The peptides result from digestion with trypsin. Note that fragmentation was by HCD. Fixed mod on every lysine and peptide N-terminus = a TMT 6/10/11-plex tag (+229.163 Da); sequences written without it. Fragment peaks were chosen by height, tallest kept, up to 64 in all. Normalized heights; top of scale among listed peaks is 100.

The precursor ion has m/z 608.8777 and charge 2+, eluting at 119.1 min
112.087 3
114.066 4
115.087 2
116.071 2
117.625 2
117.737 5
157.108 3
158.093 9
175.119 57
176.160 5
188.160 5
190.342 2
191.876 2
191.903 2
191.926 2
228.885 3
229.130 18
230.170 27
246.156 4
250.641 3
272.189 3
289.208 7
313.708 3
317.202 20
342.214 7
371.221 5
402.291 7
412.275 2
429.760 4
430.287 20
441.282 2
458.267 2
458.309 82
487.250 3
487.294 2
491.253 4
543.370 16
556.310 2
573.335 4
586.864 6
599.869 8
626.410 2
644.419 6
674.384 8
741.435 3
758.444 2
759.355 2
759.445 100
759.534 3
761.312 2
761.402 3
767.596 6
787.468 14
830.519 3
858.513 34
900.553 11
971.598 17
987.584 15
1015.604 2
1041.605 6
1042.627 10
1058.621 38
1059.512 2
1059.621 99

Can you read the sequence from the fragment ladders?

Precursor neutral mass is 1215.741 Da (m/z 608.8777, charge state 2+).

y ladder from the C-terminus, baseline water + proton = 19.018:
y1 175.119: +156.101 = R
y2 246.156: +71.037 = A
y4 458.309: +212.153 = maybe L/I + V; order not shown
y5 573.335: +115.026 = D
y6 674.384: +101.049 = T
y7 787.468: +113.084 = L/I
y8 900.553: +113.085 = L/I
Between the last y ion and the whole peptide (MH+): 316.20 = S with the terminal +229.16

b-ion ladder, read starting at the N-terminus, from a single proton (1.007):
b1 317.202: +316.195 = S with the terminal +229.16
b2 430.287: +113.085 = L/I
b3 543.370: +113.083 = L/I
b4 644.419: +101.049 = T
b5 759.445: +115.026 = D
b6 858.513: +99.068 = V
b7 971.598: +113.085 = L/I
b8 1042.627: +71.029 = A
Gap from the last b ion to MH+ - H2O: 156.11 = R

The peptide SIITDVLAR is the match, with a theoretical mass of 1215.739 Da. The masses do not tell L from I, so that choice is not read from the ladders.

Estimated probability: 99%
Annotated peaks: {"175.119": "y1", "246.156": "y2", "458.309": "y4", "573.335": "y5", "674.384": "y6", "787.468": "y7", "900.553": "y8", "317.202": "b1", "430.287": "b2", "543.370": "b3", "644.419": "b4", "759.445": "b5", "858.513": "b6", "971.598": "b7", "1042.627": "b8", "157.108": "y1-H2O", "158.093": "y1-NH3", "229.130": "y2-NH3", "342.214": "y3-NH3", "441.282": "y4-NH3", "556.310": "y5-NH3", "412.275": "b2-H2O", "626.410": "b4-H2O", "741.435": "b5-H2O", "289.208": "a1", "402.291": "a2", "830.519": "a6", "599.869": "precursor-H2O^2+", "112.087": "imm. R-NH3", "230.170": "cleaved tag"}